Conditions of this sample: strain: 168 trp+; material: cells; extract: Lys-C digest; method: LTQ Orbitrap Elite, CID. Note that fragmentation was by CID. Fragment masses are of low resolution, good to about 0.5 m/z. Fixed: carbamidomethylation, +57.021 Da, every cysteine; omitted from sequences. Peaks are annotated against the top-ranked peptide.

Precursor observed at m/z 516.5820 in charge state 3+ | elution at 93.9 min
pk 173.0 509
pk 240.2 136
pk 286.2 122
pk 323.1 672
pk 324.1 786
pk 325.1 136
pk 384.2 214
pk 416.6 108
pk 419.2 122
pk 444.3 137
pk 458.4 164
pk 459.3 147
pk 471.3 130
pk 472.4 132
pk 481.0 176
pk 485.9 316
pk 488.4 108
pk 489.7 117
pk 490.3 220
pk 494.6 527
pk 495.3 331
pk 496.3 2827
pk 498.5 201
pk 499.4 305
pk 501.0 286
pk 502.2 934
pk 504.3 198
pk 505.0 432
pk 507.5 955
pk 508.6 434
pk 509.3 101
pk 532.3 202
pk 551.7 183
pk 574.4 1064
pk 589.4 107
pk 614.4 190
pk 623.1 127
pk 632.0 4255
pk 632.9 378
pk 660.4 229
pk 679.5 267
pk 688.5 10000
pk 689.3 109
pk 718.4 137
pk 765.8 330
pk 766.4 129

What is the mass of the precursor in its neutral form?
Applying (m/z − 1.00728) × 3 yields 1546.724 Da.

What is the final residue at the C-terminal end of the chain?
It is lysine (K).

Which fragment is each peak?
574.4 (y9++), 632.0 (y10++), 688.5 (y11++), 173.0 (b1), 532.3 (b4), 507.5 (b8++), 679.5 (y11-H2O++)

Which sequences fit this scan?
1) (+43.01)-ELDMTFSFHHLK - probable

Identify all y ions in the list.
y9, y10 and y11.

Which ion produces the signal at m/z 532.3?
mz=532.3; ion=b4; description=the first 4 residues (ELDM), charge 1+

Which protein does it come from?
Trehalose-6-phosphate hydrolase (treA, P39795), residues 273 to 284.

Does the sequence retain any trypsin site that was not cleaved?
Zero missed sites.